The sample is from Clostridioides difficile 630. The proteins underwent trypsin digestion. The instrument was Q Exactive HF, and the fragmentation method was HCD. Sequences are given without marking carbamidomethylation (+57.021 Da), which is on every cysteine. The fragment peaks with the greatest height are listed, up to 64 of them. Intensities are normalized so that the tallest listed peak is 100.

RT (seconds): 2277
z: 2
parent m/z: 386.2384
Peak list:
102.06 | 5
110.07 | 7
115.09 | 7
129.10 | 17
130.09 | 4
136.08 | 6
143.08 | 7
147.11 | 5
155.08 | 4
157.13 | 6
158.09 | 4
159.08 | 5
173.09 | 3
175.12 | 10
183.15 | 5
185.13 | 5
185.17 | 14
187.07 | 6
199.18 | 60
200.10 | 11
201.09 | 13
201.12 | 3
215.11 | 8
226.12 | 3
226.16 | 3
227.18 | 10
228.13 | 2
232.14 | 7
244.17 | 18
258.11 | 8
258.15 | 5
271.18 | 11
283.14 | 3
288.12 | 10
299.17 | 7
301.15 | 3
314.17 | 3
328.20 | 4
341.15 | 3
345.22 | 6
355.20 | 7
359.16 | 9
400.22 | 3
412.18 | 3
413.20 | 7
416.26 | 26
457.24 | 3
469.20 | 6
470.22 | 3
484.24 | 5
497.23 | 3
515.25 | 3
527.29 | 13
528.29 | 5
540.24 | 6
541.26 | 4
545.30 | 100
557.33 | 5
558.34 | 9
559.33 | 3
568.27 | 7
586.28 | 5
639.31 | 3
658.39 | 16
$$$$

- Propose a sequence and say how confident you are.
  #1 LIEAIGR (confidence 99%)

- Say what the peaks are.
  102.06 is E immonium; 157.13 is AI-CO internal; 158.09 is y(1)-NH3; 173.09 is EA-CO internal; 175.12 is y(1); 185.13 is AI internal; 199.18 is a(2); 201.09 is EA internal; 215.11 is y(2)-NH3; 227.18 is b(2); 232.14 is y(2); 314.17 is IEA internal; 328.20 is y(3)-NH3; 345.22 is y(3); 416.26 is y(4); 527.29 is y(5)-H2O; 545.30 is y(5); 658.39 is y(6)

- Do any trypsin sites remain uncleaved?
  Zero missed sites.